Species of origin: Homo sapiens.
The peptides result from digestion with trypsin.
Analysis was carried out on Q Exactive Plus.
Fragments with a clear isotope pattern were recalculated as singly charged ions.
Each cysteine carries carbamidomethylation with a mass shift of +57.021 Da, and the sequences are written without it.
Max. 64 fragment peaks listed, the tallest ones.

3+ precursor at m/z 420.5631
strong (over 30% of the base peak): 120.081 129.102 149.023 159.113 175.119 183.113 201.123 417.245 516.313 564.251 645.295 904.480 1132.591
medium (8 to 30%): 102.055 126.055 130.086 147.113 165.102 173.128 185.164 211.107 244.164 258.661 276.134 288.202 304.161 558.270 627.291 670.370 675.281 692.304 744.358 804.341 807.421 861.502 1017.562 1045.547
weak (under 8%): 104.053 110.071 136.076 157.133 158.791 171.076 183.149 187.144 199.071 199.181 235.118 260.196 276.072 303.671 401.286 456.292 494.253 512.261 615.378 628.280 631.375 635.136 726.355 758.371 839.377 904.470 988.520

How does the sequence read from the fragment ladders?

The precursor, m/z 420.5631 with charge state 3+, has neutral mass 1258.667 Da.

We read the y series from the C-terminus, starting from water plus a proton (19.018):
y1 175.119: +156.101 = R
y2 304.161: +129.042 = E
y3 417.245: +113.084 = L/I
y4 516.313: +99.068 = V
y5 615.378: +99.065 = V
Beyond the last y ion, up to the whole peptide (MH+): 644.30 = a gap, left open

b ladder, read from the N-terminal end, beginning with a proton (1.007):
b? 558.270: +557.263 = a gap, left open
b? 645.295: +87.025 = S
b? 744.358: +99.063 = V

From these steps alone: <557.263>SVVLER. Mass does not tell L from I, so L stands for either.

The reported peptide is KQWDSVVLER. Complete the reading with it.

- KQWD: calculated 557.260, observed 557.263
Peptide mass: 1258.667 Da (calculated).

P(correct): 0.99
Ions assigned: 516.31 = y4, 120.08 = b2-18^2+, 417.25 = y3, 645.30 = b5, 175.12 = y1, 102.06 = immonium E, 744.36 = b6, 304.16 = y2, 627.29 = b5-18, 558.27 = b4, 258.66 = y4^2+, 615.38 = y5, 726.36 = b6-18